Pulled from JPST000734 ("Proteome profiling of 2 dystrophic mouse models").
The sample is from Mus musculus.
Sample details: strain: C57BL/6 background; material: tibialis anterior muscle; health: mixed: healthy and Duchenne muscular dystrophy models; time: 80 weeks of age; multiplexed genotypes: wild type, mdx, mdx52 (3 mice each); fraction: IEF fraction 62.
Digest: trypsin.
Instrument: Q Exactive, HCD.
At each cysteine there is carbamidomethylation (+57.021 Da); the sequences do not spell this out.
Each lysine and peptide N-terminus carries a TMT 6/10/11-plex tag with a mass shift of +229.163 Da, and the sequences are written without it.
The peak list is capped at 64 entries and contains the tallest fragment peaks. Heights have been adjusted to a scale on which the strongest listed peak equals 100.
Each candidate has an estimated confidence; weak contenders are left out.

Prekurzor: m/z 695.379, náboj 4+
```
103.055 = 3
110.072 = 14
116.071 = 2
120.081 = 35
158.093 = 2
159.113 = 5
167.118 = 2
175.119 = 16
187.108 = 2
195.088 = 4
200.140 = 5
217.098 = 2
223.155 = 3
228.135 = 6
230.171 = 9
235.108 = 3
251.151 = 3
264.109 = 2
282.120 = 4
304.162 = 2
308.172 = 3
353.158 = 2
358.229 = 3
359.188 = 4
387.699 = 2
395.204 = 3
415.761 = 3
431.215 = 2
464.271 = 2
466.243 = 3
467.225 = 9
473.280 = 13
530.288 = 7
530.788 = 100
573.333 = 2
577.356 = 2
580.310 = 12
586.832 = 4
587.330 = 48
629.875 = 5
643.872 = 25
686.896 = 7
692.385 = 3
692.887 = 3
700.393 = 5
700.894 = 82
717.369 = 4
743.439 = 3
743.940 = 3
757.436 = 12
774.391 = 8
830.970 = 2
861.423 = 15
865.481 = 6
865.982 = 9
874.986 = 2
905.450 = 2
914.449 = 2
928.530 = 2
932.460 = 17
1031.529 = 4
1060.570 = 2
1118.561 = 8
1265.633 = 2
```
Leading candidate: QDKDDIINIFSVASGHLYER
Conf.: 99%
Alternative assignments: none
Modifications: only the fixed ones
Formula: C118[13C]8H198N30[15N]2O38
Theoretical neutral mass: 2777.4754 Da
Matched intensity: 91%
Bonds covered: 18 of 19
From protein: UDP-glucose:glycoprotein glucosyltransferase 1 (Uggt1, Q6P5E4)
Organism: Mus musculus
Measured neutral mass: 2777.487 Da
Interpreted peaks:
b5++: 530.788
b8++: 700.894
b6++: 587.330
F immonium: 120.081
b7++: 643.872
y8+: 932.460
y1+: 175.119
y7+: 861.423
H immonium: 110.072
b4++: 473.280
b9++: 757.436
y4+: 580.310
b11-NH3++: 865.982
y3+: 467.225
intact tag: 230.171
y6+: 774.391
y10+: 1118.561
int(IN): 228.135
b11-H2O++: 865.481
int(IN-CO): 200.140
int(SV-CO): 159.113
y5++: 359.188
y9+: 1031.529
y5+: 717.369
int(SGH): 282.120
int(GH): 195.088
int(HL): 251.151
b1+: 358.229
b3++: 415.761
b8-NH3++ 13C: 692.887
b8-NH3++: 692.385
int(GHL): 308.172
int(HL-CO): 223.155
int(FS): 235.108
int(SGHL): 395.204
y2+: 304.162
y11+: 1265.633
b10++: 830.970
int(SV): 187.108
int(ASGH): 353.158
b5+: 1060.570
y7++: 431.215
int(FS-H2O): 217.098
y1-NH3+: 158.093
y6++: 387.699
y8-H2O+: 914.449
b4-H2O++: 464.271
int(SGH-H2O): 264.109